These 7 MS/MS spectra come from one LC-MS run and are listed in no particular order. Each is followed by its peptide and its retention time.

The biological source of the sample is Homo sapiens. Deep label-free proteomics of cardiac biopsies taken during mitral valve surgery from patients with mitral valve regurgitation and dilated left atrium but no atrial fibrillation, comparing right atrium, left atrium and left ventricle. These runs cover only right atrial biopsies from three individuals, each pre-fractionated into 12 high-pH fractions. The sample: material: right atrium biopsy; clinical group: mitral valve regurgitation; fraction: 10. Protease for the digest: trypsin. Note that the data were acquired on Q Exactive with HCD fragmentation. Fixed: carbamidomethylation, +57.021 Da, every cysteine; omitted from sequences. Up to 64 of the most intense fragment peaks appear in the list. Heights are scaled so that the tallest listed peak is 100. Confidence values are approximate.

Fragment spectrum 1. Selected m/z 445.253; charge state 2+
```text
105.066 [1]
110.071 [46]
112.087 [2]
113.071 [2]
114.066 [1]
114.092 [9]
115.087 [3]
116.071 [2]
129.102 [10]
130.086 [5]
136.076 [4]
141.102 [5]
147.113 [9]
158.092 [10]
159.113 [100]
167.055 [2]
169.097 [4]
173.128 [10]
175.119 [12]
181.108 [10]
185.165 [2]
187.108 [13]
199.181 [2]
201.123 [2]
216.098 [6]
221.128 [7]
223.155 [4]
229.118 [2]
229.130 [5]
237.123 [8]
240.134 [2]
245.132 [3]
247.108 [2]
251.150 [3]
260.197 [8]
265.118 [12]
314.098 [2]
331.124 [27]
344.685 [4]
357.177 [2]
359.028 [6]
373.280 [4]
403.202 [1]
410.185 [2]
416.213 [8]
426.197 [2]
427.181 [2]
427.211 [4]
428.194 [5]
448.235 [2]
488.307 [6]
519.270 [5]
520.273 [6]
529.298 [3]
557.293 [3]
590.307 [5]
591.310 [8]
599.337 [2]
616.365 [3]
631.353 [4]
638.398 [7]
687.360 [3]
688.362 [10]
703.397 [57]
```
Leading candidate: SVSQDLIK - near certain
Assignments:
```text
105.066 [1] "none"
110.071 [46] "none"
112.087 [2] "none"
113.071 [2] "none"
114.066 [1] "none"
114.092 [9] "none"
115.087 [3] "none"
116.071 [2] "none"
129.102 [10] "y1-H2O"
130.086 [5] "y1-NH3"
136.076 [4] "none"
141.102 [5] "none"
147.113 [9] "y1"
158.092 [10] "none"
159.113 [100] "a2"
167.055 [2] "none"
169.097 [4] "b2-H2O"
173.128 [10] "none"
175.119 [12] "none"
181.108 [10] "none"
185.165 [2] "none"
187.108 [13] "b2"
199.181 [2] "none"
201.123 [2] "internal DL-CO"
216.098 [6] "internal SQ"
221.128 [7] "none"
223.155 [4] "none"
229.118 [2] "internal DL"
229.130 [5] "none"
237.123 [8] "none"
240.134 [2] "none"
245.132 [3] "none"
247.108 [2] "none"
251.150 [3] "none"
260.197 [8] "y2"
265.118 [12] "none"
314.098 [2] "none"
331.124 [27] "internal SQD"
344.685 [4] "none"
357.177 [2] "internal QDL"
359.028 [6] "none"
373.280 [4] "y3"
403.202 [1] "none"
410.185 [2] "none"
416.213 [8] "none"
426.197 [2] "none"
427.181 [2] "none"
427.211 [4] "none"
428.194 [5] "none"
448.235 [2] "none"
488.307 [6] "y4"
519.270 [5] "none"
520.273 [6] "none"
529.298 [3] "none"
557.293 [3] "none"
590.307 [5] "none"
591.310 [8] "none"
599.337 [2] "y5-NH3"
616.365 [3] "y5"
631.353 [4] "none"
638.398 [7] "none"
687.360 [3] "none"
688.362 [10] "none"
703.397 [57] "y6"
```
Retention time: 20.6 min

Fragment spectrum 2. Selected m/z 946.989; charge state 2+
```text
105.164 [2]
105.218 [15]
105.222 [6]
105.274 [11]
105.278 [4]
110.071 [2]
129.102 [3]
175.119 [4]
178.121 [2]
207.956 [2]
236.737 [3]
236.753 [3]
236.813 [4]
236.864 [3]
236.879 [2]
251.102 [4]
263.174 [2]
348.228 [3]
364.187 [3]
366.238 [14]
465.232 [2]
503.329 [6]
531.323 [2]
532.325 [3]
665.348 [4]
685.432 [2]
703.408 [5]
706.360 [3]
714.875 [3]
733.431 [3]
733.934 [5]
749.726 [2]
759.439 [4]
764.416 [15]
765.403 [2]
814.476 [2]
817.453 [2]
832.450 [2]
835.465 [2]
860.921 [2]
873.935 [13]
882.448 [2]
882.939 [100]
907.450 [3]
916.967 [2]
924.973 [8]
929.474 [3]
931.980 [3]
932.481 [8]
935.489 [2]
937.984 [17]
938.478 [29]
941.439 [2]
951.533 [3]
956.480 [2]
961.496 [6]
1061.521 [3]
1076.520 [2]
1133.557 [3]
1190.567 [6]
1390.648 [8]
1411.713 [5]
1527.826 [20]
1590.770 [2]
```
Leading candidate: SYLTPVRDEEAESLRK - near certain
Assignments:
```text
105.164 [2] "none"
105.218 [15] "none"
105.222 [6] "none"
105.274 [11] "none"
105.278 [4] "none"
110.071 [2] "none"
129.102 [3] "y1-H2O"
175.119 [4] "none"
178.121 [2] "none"
207.956 [2] "none"
236.737 [3] "none"
236.753 [3] "none"
236.813 [4] "none"
236.864 [3] "none"
236.879 [2] "none"
251.102 [4] "b2"
263.174 [2] "none"
348.228 [3] "none"
364.187 [3] "b3"
366.238 [14] "none"
465.232 [2] "b4"
503.329 [6] "y4"
531.323 [2] "none"
532.325 [3] "none"
665.348 [4] "none"
685.432 [2] "none"
703.408 [5] "y6"
706.360 [3] "y12-NH3++"
714.875 [3] "y12++"
733.431 [3] "none"
733.934 [5] "none"
749.726 [2] "none"
759.439 [4] "none"
764.416 [15] "none"
765.403 [2] "y13++"
814.476 [2] "none"
817.453 [2] "b7"
832.450 [2] "y7"
835.465 [2] "none"
860.921 [2] "none"
873.935 [13] "b15++"
882.448 [2] "none"
882.939 [100] "none"
907.450 [3] "none"
916.967 [2] "none"
924.973 [8] "none"
929.474 [3] "none"
931.980 [3] "none"
932.481 [8] "b8"
935.489 [2] "none"
937.984 [17] "precursor-H2O++"
938.478 [29] "precursor-NH3++"
941.439 [2] "none"
951.533 [3] "none"
956.480 [2] "none"
961.496 [6] "y8"
1061.521 [3] "b9"
1076.520 [2] "y9"
1133.557 [3] "none"
1190.567 [6] "b10"
1390.648 [8] "b12"
1411.713 [5] "y12-NH3"
1527.826 [20] "none"
1590.770 [2] "b14"
```
Retention time: 26.3 min

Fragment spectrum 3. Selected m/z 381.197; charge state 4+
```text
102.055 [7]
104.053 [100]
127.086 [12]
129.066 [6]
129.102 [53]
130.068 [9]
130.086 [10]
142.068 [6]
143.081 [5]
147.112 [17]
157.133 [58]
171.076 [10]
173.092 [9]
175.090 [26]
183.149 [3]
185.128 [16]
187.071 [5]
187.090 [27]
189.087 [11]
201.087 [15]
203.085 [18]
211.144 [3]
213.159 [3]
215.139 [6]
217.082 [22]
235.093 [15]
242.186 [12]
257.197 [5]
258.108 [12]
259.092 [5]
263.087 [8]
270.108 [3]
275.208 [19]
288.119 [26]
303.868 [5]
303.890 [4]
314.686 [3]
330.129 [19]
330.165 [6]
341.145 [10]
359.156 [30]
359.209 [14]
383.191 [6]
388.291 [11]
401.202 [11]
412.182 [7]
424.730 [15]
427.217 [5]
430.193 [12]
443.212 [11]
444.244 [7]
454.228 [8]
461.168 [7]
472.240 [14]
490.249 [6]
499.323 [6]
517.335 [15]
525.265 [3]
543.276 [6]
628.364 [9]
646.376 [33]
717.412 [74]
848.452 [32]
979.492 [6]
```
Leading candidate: AITDAAMMAEELKK - near certain
Assignments:
```text
102.055 [7] "E immonium"
104.053 [100] "M immonium"
127.086 [12] "none"
129.066 [6] "none"
129.102 [53] "y1-H2O"
130.068 [9] "none"
130.086 [10] "y1-NH3"
142.068 [6] "none"
143.081 [5] "internal AA"
147.112 [17] "y1"
157.133 [58] "a2"
171.076 [10] "none"
173.092 [9] "internal AE-CO"
175.090 [26] "internal AM-CO"
183.149 [3] "none"
185.128 [16] "b2"
187.071 [5] "internal DA"
187.090 [27] "none"
189.087 [11] "internal TD-CO"
201.087 [15] "internal AE"
203.085 [18] "internal AM"
211.144 [3] "none"
213.159 [3] "none"
215.139 [6] "internal IT"
217.082 [22] "internal TD"
235.093 [15] "internal MM-CO"
242.186 [12] "internal LK"
257.197 [5] "y2-H2O"
258.108 [12] "internal DAA"
259.092 [5] "internal EE"
263.087 [8] "internal MM"
270.108 [3] "internal TDA-H2O"
275.208 [19] "y2"
288.119 [26] "internal TDA"
303.868 [5] "none"
303.890 [4] "none"
314.686 [3] "y5-H2O++"
330.129 [19] "internal AEE"
330.165 [6] "internal ITD"
341.145 [10] "none"
359.156 [30] "internal TDAA"
359.209 [14] "y6++"
383.191 [6] "b4-H2O"
388.291 [11] "y3"
401.202 [11] "b4"
412.182 [7] "none"
424.730 [15] "y7++"
427.217 [5] "none"
430.193 [12] "none"
443.212 [11] "internal AEEL"
444.244 [7] "a5"
454.228 [8] "b5-H2O"
461.168 [7] "internal MAEE"
472.240 [14] "b5"
490.249 [6] "y8++"
499.323 [6] "y4-H2O"
517.335 [15] "y4"
525.265 [3] "b6-H2O"
543.276 [6] "b6"
628.364 [9] "y5-H2O"
646.376 [33] "y5"
717.412 [74] "y6"
848.452 [32] "y7"
979.492 [6] "y8"
```
Retention time: 39.1 min

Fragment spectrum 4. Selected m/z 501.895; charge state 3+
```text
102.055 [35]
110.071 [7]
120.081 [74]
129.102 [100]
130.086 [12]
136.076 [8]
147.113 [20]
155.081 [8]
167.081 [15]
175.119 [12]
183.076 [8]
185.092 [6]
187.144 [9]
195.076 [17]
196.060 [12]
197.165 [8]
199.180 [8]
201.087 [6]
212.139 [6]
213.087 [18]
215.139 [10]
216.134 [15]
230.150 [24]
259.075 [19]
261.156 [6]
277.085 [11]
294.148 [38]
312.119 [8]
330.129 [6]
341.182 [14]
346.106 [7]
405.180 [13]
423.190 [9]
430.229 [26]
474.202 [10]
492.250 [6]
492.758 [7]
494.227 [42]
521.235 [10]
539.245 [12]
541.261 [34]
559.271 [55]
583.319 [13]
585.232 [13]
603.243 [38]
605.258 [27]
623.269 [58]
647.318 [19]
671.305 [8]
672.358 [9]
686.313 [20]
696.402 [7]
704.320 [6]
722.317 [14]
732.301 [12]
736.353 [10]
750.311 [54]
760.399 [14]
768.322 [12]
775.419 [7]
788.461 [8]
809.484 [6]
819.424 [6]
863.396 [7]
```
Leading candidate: EM(ox)SKEFIEAEM(ox)K - near certain
Assignments:
```text
102.055 [35] "a1"
110.071 [7] "none"
120.081 [74] "F immonium"
129.102 [100] "y1-H2O"
130.086 [12] "y1-NH3"
136.076 [8] "none"
147.113 [20] "y1"
155.081 [8] "none"
167.081 [15] "none"
175.119 [12] "none"
183.076 [8] "internal EA-H2O"
185.092 [6] "none"
187.144 [9] "none"
195.076 [17] "none"
196.060 [12] "none"
197.165 [8] "none"
199.180 [8] "none"
201.087 [6] "internal EA"
212.139 [6] "none"
213.087 [18] "b2-CH4SO"
215.139 [10] "none"
216.134 [15] "internal SK"
230.150 [24] "y2-CH4SO"
259.075 [19] "b2-H2O"
261.156 [6] "none"
277.085 [11] "b2"
294.148 [38] "y2"
312.119 [8] "internal EAE-H2O"
330.129 [6] "internal EAE"
341.182 [14] "none"
346.106 [7] "b3-H2O"
405.180 [13] "y3-H2O"
423.190 [9] "y3"
430.229 [26] "y4-CH4SO"
474.202 [10] "b4-H2O"
492.250 [6] "none"
492.758 [7] "none"
494.227 [42] "y4"
521.235 [10] "none"
539.245 [12] "none"
541.261 [34] "none"
559.271 [55] "y5-CH4SO"
583.319 [13] "none"
585.232 [13] "none"
603.243 [38] "b5-H2O"
605.258 [27] "y5-H2O"
623.269 [58] "y5"
647.318 [19] "none"
671.305 [8] "none"
672.358 [9] "y6-CH4SO"
686.313 [20] "none"
696.402 [7] "none"
704.320 [6] "b6-CH4SO"
722.317 [14] "none"
732.301 [12] "none"
736.353 [10] "y6"
750.311 [54] "b6-H2O"
760.399 [14] "none"
768.322 [12] "b6"
775.419 [7] "none"
788.461 [8] "none"
809.484 [6] "none"
819.424 [6] "y7-CH4SO"
863.396 [7] "b7-H2O"
```
Retention time: 17.2 min

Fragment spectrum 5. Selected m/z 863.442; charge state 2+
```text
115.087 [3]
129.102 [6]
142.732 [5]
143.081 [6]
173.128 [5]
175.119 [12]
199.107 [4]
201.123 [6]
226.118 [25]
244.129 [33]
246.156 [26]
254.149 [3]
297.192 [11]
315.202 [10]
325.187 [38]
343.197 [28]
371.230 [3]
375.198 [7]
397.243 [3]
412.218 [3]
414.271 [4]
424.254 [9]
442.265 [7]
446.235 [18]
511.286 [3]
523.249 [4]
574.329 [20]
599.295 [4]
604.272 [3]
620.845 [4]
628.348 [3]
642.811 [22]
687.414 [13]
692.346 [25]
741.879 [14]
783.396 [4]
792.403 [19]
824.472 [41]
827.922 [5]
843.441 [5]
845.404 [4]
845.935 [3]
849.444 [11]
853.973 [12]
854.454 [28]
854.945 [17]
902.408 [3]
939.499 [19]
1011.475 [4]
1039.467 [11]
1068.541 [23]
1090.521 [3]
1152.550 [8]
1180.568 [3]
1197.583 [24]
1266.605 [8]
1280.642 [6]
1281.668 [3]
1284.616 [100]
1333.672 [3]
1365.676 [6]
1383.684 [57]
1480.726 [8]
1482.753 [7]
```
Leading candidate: AATVVSEEDHLKAEAR - near certain
Assignments:
```text
115.087 [3] "a2"
129.102 [6] "none"
142.732 [5] "none"
143.081 [6] "b2"
173.128 [5] "internal TV-CO"
175.119 [12] "y1"
199.107 [4] "none"
201.123 [6] "internal TV"
226.118 [25] "b3-H2O"
244.129 [33] "b3"
246.156 [26] "y2"
254.149 [3] "none"
297.192 [11] "none"
315.202 [10] "a4"
325.187 [38] "b4-H2O"
343.197 [28] "b4"
371.230 [3] "internal ATVV"
375.198 [7] "y3"
397.243 [3] "none"
412.218 [3] "none"
414.271 [4] "a5"
424.254 [9] "b5-H2O"
442.265 [7] "b5"
446.235 [18] "y4"
511.286 [3] "b6-H2O"
523.249 [4] "none"
574.329 [20] "y5"
599.295 [4] "y10++"
604.272 [3] "none"
620.845 [4] "none"
628.348 [3] "none"
642.811 [22] "y11++"
687.414 [13] "y6"
692.346 [25] "y12++"
741.879 [14] "y13++"
783.396 [4] "y14-H2O++"
792.403 [19] "y14++"
824.472 [41] "y7"
827.922 [5] "y15++"
843.441 [5] "none"
845.404 [4] "none"
845.935 [3] "none"
849.444 [11] "none"
853.973 [12] "none"
854.454 [28] "none"
854.945 [17] "none"
902.408 [3] "b9"
939.499 [19] "y8"
1011.475 [4] "a10"
1039.467 [11] "b10"
1068.541 [23] "y9"
1090.521 [3] "none"
1152.550 [8] "b11"
1180.568 [3] "y10-NH3"
1197.583 [24] "y10"
1266.605 [8] "y11-H2O"
1280.642 [6] "b12"
1281.668 [3] "none"
1284.616 [100] "y11"
1333.672 [3] "b13-H2O"
1365.676 [6] "y12-H2O"
1383.684 [57] "y12"
1480.726 [8] "b14"
1482.753 [7] "y13"
```
Retention time: 21.7 min

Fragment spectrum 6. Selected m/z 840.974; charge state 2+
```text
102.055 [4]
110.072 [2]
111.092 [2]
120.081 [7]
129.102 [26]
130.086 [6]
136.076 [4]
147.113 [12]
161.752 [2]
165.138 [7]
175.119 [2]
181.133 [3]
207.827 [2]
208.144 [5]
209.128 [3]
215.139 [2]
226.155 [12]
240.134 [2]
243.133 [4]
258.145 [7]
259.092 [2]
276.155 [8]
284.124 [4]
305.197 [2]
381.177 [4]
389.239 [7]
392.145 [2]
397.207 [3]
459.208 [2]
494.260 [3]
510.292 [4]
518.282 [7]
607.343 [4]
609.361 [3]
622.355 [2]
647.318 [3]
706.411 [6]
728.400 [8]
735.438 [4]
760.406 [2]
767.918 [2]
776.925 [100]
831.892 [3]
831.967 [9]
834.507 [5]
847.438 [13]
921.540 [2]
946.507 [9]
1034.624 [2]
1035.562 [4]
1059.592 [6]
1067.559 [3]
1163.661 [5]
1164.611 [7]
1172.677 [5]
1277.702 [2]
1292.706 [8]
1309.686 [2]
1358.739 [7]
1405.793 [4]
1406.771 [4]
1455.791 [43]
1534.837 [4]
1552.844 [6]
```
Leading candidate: KPPGELLVSLEELEK - near certain
Assignments:
```text
102.055 [4] "E immonium"
110.072 [2] "none"
111.092 [2] "none"
120.081 [7] "none"
129.102 [26] "y1-H2O"
130.086 [6] "y1-NH3"
136.076 [4] "none"
147.113 [12] "y1"
161.752 [2] "none"
165.138 [7] "none"
175.119 [2] "none"
181.133 [3] "none"
207.827 [2] "none"
208.144 [5] "b2-H2O"
209.128 [3] "b2-NH3"
215.139 [2] "internal EL-CO"
226.155 [12] "b2"
240.134 [2] "none"
243.133 [4] "internal EL"
258.145 [7] "y2-H2O"
259.092 [2] "internal EE"
276.155 [8] "y2"
284.124 [4] "internal PGE"
305.197 [2] "b3-H2O"
381.177 [4] "internal PPGE"
389.239 [7] "y3"
392.145 [2] "none"
397.207 [3] "internal PGEL"
459.208 [2] "internal SLEE"
494.260 [3] "internal PPGEL"
510.292 [4] "internal PGELL"
518.282 [7] "y4"
607.343 [4] "internal PPGELL"
609.361 [3] "internal PGELLV"
622.355 [2] "b6"
647.318 [3] "y5"
706.411 [6] "none"
728.400 [8] "y13++"
735.438 [4] "b7"
760.406 [2] "y6"
767.918 [2] "b14++"
776.925 [100] "y14++"
831.892 [3] "none"
831.967 [9] "precursor-H2O++"
834.507 [5] "b8"
847.438 [13] "y7"
921.540 [2] "b9"
946.507 [9] "y8"
1034.624 [2] "b10"
1035.562 [4] "none"
1059.592 [6] "y9"
1067.559 [3] "none"
1163.661 [5] "b11"
1164.611 [7] "none"
1172.677 [5] "y10"
1277.702 [2] "none"
1292.706 [8] "b12"
1309.686 [2] "none"
1358.739 [7] "y12"
1405.793 [4] "b13"
1406.771 [4] "none"
1455.791 [43] "y13"
1534.837 [4] "b14"
1552.844 [6] "y14"
```
Retention time: 53.2 min

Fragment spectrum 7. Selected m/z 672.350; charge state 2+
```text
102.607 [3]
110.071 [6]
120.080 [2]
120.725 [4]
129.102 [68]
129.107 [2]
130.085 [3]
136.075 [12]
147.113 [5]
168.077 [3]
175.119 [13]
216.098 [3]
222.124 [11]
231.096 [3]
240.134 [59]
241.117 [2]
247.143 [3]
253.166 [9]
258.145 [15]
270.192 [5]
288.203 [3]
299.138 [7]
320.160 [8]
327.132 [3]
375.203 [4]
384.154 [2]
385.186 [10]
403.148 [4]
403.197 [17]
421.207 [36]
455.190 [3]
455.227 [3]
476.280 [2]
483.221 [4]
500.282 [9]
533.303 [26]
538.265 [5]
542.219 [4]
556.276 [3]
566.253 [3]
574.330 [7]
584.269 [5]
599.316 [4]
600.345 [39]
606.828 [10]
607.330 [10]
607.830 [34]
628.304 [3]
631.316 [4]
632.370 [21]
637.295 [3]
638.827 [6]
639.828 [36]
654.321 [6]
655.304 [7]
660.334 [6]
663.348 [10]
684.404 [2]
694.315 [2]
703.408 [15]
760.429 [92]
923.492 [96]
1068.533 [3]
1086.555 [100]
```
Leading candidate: EKYYGAVGSTLR - near certain
Assignments:
```text
102.607 [3] "none"
110.071 [6] "none"
120.080 [2] "none"
120.725 [4] "none"
129.102 [68] "none"
129.107 [2] "none"
130.085 [3] "none"
136.075 [12] "Y immonium"
147.113 [5] "none"
168.077 [3] "none"
175.119 [13] "y1"
216.098 [3] "none"
222.124 [11] "none"
231.096 [3] "none"
240.134 [59] "b2-H2O"
241.117 [2] "b2-NH3"
247.143 [3] "none"
253.166 [9] "none"
258.145 [15] "b2"
270.192 [5] "y2-H2O"
288.203 [3] "y2"
299.138 [7] "internal YY-CO"
320.160 [8] "none"
327.132 [3] "internal YY"
375.203 [4] "none"
384.154 [2] "internal YYG"
385.186 [10] "none"
403.148 [4] "none"
403.197 [17] "b3-H2O"
421.207 [36] "b3"
455.190 [3] "internal YYGA"
455.227 [3] "internal KYY"
476.280 [2] "y4"
483.221 [4] "none"
500.282 [9] "none"
533.303 [26] "y5"
538.265 [5] "none"
542.219 [4] "none"
556.276 [3] "a4"
566.253 [3] "b4-H2O"
574.330 [7] "none"
584.269 [5] "b4"
599.316 [4] "y11-NH3++"
600.345 [39] "none"
606.828 [10] "none"
607.330 [10] "none"
607.830 [34] "y11++"
628.304 [3] "none"
631.316 [4] "none"
632.370 [21] "y6"
637.295 [3] "none"
638.827 [6] "none"
639.828 [36] "none"
654.321 [6] "none"
655.304 [7] "none"
660.334 [6] "none"
663.348 [10] "precursor-H2O++"
684.404 [2] "none"
694.315 [2] "b6-H2O"
703.408 [15] "y7"
760.429 [92] "y8"
923.492 [96] "y9"
1068.533 [3] "none"
1086.555 [100] "y10"
```
Retention time: 22.3 min